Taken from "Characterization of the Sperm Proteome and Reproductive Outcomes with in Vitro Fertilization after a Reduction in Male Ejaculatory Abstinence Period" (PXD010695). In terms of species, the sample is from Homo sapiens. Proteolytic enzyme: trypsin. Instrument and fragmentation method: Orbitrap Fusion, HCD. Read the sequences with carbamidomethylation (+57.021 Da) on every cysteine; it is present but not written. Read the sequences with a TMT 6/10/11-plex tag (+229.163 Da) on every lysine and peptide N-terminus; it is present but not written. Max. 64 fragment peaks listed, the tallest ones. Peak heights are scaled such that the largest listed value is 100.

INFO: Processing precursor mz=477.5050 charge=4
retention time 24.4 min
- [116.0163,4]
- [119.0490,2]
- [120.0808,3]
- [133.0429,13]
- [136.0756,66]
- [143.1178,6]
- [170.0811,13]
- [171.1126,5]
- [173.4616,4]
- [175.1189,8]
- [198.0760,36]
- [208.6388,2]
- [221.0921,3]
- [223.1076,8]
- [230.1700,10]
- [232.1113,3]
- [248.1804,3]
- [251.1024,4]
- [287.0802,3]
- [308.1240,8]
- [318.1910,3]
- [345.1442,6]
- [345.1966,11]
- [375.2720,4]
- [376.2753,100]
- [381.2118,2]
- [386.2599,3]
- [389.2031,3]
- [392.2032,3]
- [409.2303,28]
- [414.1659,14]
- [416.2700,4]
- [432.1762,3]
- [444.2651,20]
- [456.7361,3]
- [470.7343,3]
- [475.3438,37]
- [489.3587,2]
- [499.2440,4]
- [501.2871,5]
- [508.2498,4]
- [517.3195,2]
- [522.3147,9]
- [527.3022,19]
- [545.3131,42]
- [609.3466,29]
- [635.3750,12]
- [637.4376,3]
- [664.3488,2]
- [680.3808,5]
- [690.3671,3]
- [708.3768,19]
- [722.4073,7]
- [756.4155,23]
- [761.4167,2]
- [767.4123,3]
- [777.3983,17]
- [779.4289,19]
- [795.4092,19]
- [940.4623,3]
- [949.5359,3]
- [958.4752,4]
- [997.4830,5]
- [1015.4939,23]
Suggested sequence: DVTYSYGLGSCVK
P(correct): 99%
PTMs: only the fixed ones | Chemical formula: C79[13C]8H137N17[15N]2O26S | Theoretical neutral mass: 1905.9912 Da | Backbone bonds with an ion: 12 of 12 | Protein: Outer dense fiber protein 1 (ODF1, Q14990) | Residues: 185-197 | Order taken from the database: none
Assigned peaks: imm(C(cam)) 133.0429, imm(Y) 136.0756, internal GL-CO 143.1178, internal GL 171.1126, internal YG 221.0921, internal YS-CO 223.1076, tag ion 230.1700, internal YS 251.1024, internal SYG 308.1240, y3++ 318.1910, b1 345.1966, y1 376.2753, y5-H2O++ 381.2118, internal YSY 414.1659, a2 416.2700, b2 444.2651, y2 475.3438, a3 517.3195, b3-H2O 527.3022, b3 545.3131, y3 635.3750, a4 680.3808, b4-H2O 690.3671, b4 708.3768, y4 722.4073, y5-H2O 761.4167, a5 767.4123, b5-H2O 777.3983, y5 779.4289, b5 795.4092, b6-H2O 940.4623, y7 949.5359, b6 958.4752, b7-H2O 997.4830, b7 1015.4939